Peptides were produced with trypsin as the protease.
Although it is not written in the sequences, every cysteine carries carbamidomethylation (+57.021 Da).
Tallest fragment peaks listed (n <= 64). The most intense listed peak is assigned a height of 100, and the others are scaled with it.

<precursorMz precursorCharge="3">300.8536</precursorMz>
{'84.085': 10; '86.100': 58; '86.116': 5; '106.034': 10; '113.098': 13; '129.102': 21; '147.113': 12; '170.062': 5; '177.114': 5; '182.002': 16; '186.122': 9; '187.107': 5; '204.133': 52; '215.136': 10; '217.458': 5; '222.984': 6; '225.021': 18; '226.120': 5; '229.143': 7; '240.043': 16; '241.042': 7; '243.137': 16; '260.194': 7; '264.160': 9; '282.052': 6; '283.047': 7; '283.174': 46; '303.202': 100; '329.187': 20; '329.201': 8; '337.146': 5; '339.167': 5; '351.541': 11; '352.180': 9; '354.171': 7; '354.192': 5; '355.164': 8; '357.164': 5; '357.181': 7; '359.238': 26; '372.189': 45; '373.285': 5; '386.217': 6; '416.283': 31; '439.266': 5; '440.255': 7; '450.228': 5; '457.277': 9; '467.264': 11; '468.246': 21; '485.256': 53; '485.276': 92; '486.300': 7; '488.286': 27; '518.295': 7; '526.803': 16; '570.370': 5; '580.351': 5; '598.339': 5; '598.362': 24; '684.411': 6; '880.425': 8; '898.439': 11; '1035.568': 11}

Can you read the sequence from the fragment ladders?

The neutral mass of the precursor (m/z 300.8536, 3+) is 899.539 Da.

Beginning at water plus a proton (19.018), read the y ions from the C-terminus:
y1 147.113: +128.095 = K
y2 204.133: +57.020 = G
y3 303.202: +99.069 = V
y4 416.283: +113.081 = L/I
Going from the last y ion to the whole peptide (MH+): 484.26 = a gap that this step does not resolve

The b-ion series, read from the N-terminus, with a start of 1.007 (one proton):
b(n) 372.189: +371.182 = a gap that this step does not resolve
b(n) 485.276: +113.087 = L/I
b(n) 598.362: +113.086 = L/I
Difference between MH+ less water and the last b ion: 284.17 = a mass that would fit Q + R

Sequence with mass gaps: [371.182 Da]LLVGK. Each L may be isoleucine.

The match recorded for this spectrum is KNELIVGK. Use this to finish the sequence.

371.182: KNE, 371.180 by calculation
Its calculated mass is 899.544 Da, and the precursor gives 899.539.

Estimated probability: 99%
Marked peaks: 129.10 [y1-H2O]; 147.11 [y1]; 186.12 [y2-H2O]; 187.11 [y2-NH3]; 204.13 [y2]; 226.12 [b2-NH3]; 243.14 [b4^2]; 303.20 [y3]; 354.17 [b3-H2O]; 355.16 [b3-NH3]; 372.19 [b3]; 416.28 [y4]; 457.28 [a4]; 467.26 [b4-H2O]; 468.25 [b4-NH3]; 485.28 [b4]; 580.35 [b5-H2O]; 598.36 [b5]